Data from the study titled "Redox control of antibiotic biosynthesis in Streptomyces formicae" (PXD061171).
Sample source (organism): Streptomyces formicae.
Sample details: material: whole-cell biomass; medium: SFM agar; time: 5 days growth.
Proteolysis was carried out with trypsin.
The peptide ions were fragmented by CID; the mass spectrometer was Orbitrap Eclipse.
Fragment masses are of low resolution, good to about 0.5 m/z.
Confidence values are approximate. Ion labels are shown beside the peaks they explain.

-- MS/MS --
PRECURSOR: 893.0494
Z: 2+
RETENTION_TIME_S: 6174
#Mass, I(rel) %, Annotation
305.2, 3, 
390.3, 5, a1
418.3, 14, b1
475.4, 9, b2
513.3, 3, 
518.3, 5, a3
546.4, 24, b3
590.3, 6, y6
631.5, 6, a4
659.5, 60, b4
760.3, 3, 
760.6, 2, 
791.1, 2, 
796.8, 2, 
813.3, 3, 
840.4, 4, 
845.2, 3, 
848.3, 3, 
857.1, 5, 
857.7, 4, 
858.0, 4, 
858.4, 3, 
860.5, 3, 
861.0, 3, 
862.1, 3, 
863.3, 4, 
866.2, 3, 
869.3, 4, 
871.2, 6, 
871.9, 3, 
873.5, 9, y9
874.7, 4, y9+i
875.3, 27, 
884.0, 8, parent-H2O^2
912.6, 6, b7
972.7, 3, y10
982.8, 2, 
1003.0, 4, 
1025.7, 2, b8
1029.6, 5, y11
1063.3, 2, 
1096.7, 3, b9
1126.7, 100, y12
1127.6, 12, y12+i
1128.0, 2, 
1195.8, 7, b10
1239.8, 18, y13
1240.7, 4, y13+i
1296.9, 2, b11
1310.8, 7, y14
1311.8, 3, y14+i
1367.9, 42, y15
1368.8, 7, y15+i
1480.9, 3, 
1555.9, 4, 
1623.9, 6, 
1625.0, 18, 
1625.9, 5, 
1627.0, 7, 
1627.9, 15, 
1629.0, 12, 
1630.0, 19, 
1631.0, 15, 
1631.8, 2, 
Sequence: (tmtpro)-LGALPGVLAVTLGGSR (99%)
Mods: a TMTpro tag on the N-terminus; Calculated monoisotopic mass: 1784.0845 Da; Explained intensity: 63%; Cleavages seen: 11 of 15; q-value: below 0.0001; Measured neutral mass: 1784.084 Da